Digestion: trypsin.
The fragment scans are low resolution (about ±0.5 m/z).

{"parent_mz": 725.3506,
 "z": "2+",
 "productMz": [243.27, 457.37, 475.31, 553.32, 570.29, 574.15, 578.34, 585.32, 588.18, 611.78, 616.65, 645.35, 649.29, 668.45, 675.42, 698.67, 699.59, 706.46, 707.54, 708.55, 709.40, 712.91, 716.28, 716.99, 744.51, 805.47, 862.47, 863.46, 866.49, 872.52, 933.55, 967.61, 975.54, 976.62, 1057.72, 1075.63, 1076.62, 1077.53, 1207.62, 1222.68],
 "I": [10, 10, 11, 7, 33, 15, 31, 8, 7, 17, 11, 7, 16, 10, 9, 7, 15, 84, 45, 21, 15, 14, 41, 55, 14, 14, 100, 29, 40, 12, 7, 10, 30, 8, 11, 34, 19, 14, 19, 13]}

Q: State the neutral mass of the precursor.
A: It comes to 1448.687 Da, via (m/z − 1.00728) × 2.

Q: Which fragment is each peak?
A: 578.34 = y5; 649.29 = y6 +A; 706.46 = y7 +G; 805.47 = y8 +V; 862.47 = y9 +G; 975.54 = y10 +I; 1076.62 = y11 +T; 1207.62 = y12 +M; 668.45 = y13^2 +Q; 243.27 = b2 +NQ; 475.31 = b4 +MT; 588.18 = b5 +I; 645.35 = b6 +G; 744.51 = b7 +V; 872.52 = b9 +GA; 1057.72 = b11 +GQ; 457.37 = b4-18; 570.29 = b5-18; 716.28 = p-18^2; 707.54 = y7 13C; 863.46 = y9 13C; 976.62 = y10 13C; 1077.53 = y11 13C

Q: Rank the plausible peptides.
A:
1) NQMTIGVGAGQMSR | high, 99%

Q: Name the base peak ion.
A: The identity of the m/z 862.47 peak is y9: the last 9 residues (GVGAGQMSR), charge 1+.

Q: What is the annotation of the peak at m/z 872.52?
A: Ion: b9. m/z: 872.52. Corresponds to the first 9 residues (NQMTIGVGA), charge 1+.

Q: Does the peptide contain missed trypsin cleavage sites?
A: None.